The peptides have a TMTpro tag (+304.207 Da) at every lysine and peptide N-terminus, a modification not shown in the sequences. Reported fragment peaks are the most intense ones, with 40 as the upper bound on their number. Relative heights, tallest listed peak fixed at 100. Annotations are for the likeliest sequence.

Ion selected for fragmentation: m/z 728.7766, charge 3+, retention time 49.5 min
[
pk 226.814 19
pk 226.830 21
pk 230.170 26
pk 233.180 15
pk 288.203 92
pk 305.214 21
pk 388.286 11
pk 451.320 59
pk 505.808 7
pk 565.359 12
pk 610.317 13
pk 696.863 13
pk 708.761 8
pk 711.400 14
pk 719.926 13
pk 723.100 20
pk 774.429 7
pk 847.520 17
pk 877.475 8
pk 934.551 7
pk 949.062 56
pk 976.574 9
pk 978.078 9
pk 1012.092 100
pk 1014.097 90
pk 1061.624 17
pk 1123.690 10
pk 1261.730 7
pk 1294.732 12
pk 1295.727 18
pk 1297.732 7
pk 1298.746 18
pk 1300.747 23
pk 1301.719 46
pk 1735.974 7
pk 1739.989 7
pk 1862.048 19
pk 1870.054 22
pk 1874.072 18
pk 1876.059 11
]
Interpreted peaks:
288.203: y2
1061.624: y6
1261.730: y8
505.808: b4 2+
1123.690: b5
949.062: b9 2+
723.100: parent-NH3 3+
774.429: int. PEKD
305.214: tag ion
Peptide: GKESLPEKDLR
Conf.: probable, 90%
Lower-ranked matches: nothing close
Modifications: only the fixed ones | Chemical formula: C78[13C]21H169N19[15N]6O28 | Calculated monoisotopic mass: 2183.3096 Da | Mass error: -0.7 ppm | Explained intensity: 26% | Backbone bonds with an ion: 4 of 10 | Protein match: DNA gyrase subunit B (gyrB, Q6MRR8) | Order not shown by the fragments: G1-E3, P6-D9, L10-R11
Likely interfering peptide: SMSPAVEK (2+, m/z 728.92): y1 451.320, b3 610.317, y5 847.520, b6 877.475, y6 934.551

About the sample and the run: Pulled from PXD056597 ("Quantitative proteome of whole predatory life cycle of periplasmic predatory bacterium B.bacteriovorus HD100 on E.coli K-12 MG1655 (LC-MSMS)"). The sample was sourced from Bdellovibrio bacteriovorus HD100. Sample details: strain: HD100 and K-12 MG1655; material: cell pellet; genotype: wild type; medium: Ca/HEPES buffer. Digestion of the proteins employed trypsin. The peptides were measured on Orbitrap Fusion Lumos.